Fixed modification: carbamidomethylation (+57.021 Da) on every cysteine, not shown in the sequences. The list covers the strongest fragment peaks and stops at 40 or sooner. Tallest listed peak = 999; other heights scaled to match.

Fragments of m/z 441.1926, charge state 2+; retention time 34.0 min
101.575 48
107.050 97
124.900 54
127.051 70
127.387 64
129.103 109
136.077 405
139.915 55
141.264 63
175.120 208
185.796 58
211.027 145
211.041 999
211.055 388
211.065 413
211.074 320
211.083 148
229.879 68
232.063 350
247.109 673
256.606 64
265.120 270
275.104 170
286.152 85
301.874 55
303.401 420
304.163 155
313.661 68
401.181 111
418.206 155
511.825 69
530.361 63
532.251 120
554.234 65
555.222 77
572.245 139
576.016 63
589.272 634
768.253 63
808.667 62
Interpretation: EYGNNER (high, 99%)
Mods: none
Molecular formula: C35H52N12O15
Theoretical neutral mass: 880.3675 Da
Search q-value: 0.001
Source protein: Oxygen-dependent coproporphyrinogen-III oxidase (Coprox, Q9V3D2)
Precursor neutral mass: 880.371 Da
Assignments: 175.120 -> y1 | 304.163 -> y2 | 418.206 -> y3 | 532.251 -> y4 | 589.272 -> y5 | 286.152 -> y2-H2O | 401.181 -> y3-NH3 | 572.245 -> y5-NH3 | 275.104 -> b2-H2O | 265.120 -> a2 | 136.077 -> imm. Y

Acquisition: Biological source: Drosophila melanogaster. Proteolysis was carried out with trypsin. Method used for fragmentation: HCD.